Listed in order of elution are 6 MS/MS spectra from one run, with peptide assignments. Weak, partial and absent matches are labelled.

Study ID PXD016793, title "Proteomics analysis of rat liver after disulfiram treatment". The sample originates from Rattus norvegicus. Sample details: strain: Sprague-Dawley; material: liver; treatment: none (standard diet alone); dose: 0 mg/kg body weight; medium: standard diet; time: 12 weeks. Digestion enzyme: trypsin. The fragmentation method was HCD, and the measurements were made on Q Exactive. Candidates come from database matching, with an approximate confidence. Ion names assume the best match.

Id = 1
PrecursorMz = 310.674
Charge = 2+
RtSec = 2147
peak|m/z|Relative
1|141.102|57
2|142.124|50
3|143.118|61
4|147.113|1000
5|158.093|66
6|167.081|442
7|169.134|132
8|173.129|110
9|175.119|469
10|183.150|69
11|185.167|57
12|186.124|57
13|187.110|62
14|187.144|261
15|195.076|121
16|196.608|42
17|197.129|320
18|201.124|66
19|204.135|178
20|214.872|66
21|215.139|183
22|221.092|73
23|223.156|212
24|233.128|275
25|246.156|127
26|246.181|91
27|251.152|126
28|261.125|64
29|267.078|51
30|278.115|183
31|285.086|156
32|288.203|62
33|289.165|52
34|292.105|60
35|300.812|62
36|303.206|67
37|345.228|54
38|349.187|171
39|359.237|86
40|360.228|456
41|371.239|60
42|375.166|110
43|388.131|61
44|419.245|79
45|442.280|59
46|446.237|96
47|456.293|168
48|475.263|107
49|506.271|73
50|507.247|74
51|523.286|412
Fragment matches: none
Matches: unknown

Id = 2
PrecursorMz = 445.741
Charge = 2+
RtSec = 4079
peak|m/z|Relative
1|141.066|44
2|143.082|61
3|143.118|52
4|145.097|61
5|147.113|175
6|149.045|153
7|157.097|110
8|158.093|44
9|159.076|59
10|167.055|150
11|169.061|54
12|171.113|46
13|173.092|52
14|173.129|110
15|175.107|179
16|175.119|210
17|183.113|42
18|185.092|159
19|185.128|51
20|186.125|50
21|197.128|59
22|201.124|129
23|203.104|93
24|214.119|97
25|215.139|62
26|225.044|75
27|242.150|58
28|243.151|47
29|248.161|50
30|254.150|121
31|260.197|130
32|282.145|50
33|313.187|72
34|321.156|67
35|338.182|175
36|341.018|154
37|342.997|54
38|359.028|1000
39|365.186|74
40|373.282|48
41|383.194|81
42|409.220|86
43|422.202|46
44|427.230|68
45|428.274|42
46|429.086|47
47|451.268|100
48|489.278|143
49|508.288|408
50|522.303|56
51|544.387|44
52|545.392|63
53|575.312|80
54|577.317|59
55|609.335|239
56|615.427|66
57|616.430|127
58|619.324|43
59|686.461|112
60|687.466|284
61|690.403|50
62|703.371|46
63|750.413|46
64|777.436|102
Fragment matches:
mz,ion
158.093,y1-NH3
175.119,y1
201.124,a2
365.186,b4-H2O
383.194,b4
409.220,y3
508.288,y4
Matches:
  DIPGVYAR - 25%

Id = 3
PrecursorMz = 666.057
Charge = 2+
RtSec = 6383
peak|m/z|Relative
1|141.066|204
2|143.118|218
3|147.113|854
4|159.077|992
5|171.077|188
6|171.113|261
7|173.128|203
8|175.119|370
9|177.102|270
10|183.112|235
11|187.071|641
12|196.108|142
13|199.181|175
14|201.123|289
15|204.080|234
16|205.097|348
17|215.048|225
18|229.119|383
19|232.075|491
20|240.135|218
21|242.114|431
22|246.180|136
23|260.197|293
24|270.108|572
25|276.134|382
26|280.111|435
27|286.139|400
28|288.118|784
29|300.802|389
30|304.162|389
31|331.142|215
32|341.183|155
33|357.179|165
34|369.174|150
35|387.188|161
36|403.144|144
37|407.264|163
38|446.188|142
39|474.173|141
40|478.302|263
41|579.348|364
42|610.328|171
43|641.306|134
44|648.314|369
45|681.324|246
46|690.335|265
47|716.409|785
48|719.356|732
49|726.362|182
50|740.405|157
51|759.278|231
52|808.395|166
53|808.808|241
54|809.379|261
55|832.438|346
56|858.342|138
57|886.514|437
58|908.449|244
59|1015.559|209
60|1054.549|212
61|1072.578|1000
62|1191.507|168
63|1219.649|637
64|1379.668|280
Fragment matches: none
Matches: unknown

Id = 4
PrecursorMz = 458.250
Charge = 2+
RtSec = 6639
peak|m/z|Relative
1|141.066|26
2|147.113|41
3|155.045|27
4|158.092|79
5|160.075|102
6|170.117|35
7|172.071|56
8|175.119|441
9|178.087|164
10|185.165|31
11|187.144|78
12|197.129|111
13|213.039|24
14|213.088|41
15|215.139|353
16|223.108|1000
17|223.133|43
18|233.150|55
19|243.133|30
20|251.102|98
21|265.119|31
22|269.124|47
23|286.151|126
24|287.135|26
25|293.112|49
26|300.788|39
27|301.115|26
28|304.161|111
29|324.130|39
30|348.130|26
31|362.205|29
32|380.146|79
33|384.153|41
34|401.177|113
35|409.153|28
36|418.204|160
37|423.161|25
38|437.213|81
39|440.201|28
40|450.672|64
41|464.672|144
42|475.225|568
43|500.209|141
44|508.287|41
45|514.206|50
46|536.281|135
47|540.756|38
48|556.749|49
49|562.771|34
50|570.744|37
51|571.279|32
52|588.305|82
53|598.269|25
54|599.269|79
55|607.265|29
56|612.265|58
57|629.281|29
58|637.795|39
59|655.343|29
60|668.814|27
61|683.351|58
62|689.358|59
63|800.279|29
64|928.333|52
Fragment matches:
mz,ion
215.139,y2-H2O
233.150,y2
324.130,b3
362.205,y3-H2O
437.213,b4
508.287,a5
536.281,b5
683.351,b6
Matches:
  HGELVFTI - 50%

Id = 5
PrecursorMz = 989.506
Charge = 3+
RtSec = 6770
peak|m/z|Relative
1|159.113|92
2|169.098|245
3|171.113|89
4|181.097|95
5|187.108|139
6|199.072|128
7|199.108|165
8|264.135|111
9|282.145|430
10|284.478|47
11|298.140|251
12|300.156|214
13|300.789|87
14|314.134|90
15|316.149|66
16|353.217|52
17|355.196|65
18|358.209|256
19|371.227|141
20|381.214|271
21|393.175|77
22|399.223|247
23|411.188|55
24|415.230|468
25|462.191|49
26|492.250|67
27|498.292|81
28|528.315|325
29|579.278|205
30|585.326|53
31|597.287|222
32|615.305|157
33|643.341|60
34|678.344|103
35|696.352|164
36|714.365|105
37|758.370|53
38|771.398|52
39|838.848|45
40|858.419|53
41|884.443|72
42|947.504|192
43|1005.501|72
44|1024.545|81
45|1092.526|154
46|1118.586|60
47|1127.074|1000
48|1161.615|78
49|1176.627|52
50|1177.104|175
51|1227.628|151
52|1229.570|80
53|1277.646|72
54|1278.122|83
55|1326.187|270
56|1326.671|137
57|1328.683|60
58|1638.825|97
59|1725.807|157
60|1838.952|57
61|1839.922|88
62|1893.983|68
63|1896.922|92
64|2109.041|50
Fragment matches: none
Matches: none found

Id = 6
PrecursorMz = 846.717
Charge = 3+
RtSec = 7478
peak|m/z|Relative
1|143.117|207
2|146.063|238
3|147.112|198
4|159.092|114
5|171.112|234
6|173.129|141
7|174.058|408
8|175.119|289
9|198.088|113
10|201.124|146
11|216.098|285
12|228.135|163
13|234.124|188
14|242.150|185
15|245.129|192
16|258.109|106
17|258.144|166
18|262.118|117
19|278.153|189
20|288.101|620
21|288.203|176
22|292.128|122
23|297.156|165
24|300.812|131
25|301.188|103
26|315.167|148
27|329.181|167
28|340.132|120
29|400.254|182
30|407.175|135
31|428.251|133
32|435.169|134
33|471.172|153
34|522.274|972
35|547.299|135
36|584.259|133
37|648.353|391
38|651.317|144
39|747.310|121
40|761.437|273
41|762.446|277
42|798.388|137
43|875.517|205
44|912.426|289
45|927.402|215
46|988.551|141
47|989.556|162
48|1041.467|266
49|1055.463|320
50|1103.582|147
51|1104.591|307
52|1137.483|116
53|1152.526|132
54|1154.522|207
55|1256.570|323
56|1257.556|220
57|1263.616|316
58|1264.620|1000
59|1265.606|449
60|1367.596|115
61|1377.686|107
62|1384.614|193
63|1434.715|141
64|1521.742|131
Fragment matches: none
Matches: unassigned
Part of the spectrum fits: VASGIC[Carbamidomethyl]DNLLTC[Carbamidomethyl]VIR [z=2] - b2 171.112, y1 175.119, b3 258.144, y2 288.203, b4 315.167, b5 428.251, y4 547.299, y5 648.353, y6 761.437, y9 1103.582, y10 1263.616